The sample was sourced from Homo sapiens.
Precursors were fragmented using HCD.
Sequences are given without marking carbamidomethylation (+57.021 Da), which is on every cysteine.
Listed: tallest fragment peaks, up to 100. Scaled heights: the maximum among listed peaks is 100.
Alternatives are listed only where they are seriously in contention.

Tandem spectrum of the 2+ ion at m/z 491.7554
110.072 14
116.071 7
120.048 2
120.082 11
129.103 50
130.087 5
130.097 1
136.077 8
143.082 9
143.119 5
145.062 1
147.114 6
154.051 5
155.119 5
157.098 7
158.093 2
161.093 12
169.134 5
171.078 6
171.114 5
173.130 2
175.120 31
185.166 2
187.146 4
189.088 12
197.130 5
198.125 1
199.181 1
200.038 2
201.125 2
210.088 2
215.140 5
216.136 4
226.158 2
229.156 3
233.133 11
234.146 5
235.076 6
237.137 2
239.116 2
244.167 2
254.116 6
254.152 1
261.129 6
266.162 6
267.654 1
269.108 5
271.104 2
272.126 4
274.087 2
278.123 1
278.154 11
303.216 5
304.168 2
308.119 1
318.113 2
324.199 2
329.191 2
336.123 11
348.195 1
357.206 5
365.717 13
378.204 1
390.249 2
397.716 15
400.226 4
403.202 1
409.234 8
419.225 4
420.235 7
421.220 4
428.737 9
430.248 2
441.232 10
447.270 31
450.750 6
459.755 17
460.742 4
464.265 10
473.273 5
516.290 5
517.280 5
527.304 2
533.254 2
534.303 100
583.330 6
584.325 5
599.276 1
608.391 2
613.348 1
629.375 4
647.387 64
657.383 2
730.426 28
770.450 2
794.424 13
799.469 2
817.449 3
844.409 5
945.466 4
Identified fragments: y1 175.120 | y2 303.216 | y3 390.249 | y4 447.270 | y5 534.303 | y5++ 267.654 | y6 647.387 | y6++ 324.199 | y7 794.424 | y7++ 397.716 | y8++ 441.232 | b2 189.088 | b3 336.123 | y1-NH3 158.093 | y4-NH3 430.248 | y5-H2O 516.290 | y5-NH3 517.280 | y6-H2O 629.375 | y7-CH4SO 730.426 | y7-CH4SO++ 365.717 | y8-CH4SO++ 409.234 | b2-H2O 171.078 | b3-CH4SO 272.126 | b3-H2O 318.113 | a2 161.093 | precursor-CH4SO++ 459.755 | int. SG 145.062 | int. LS-CO 173.130 | int. SK-H2O 198.125 | int. LS 201.125 | int. SK 216.136 | int. M[Oxidation]L-CO 233.133 | int. SM[Oxidation] 235.076 | int. M[Oxidation]L 261.129
Top candidate: TSM[Oxidation]LSGSKR
Certainty: 99%
Modified residues: oxidation on M3 | Error: +5.0 ppm | Backbone bonds with an ion: 8 of 8 | From protein: Pseudouridylate synthase TRUB1 (TRUB1, Q8WWH5) | Position in protein: 140-148 | Species: Homo sapiens | Order taken from the database: none